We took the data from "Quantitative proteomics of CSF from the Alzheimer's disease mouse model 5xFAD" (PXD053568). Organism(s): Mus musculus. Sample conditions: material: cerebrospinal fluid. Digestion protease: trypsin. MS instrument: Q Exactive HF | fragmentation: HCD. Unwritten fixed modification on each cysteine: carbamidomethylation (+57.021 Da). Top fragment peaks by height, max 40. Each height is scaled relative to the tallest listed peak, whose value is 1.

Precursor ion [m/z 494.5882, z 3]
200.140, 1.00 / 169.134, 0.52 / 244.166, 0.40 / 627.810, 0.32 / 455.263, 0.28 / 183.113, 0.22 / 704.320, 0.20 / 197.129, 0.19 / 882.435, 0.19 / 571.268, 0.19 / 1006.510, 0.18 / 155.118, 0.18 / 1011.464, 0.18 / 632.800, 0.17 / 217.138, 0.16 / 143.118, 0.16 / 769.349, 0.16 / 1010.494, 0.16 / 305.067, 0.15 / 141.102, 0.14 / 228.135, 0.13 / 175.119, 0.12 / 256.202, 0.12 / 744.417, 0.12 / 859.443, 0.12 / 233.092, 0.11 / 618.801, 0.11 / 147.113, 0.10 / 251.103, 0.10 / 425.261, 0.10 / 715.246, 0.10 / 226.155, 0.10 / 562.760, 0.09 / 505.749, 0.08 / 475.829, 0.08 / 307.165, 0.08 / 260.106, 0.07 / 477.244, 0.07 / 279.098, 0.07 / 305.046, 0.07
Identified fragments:
- y1, 147.113
- y2, 244.166
- y4, 455.263
- y6, 769.349
- y7, 882.435
- y8, 1010.494
- y8^2, 505.749
- y9^2, 571.268
- y10^2, 627.810
- b2, 228.135
- y2-H2O, 226.155
- y9-NH3^2, 562.760
- y10-H2O^2, 618.801
- b7-NH3, 859.443
- a2, 200.140
- int(MQ), 260.106
Call: NILMQLYEPNPK with a sodium ion in place of a proton (+21.982 Da) (unlocalised), strong
Source protein: SPARC-like protein 1 (Sparcl1, P70663)
Residues: 519-530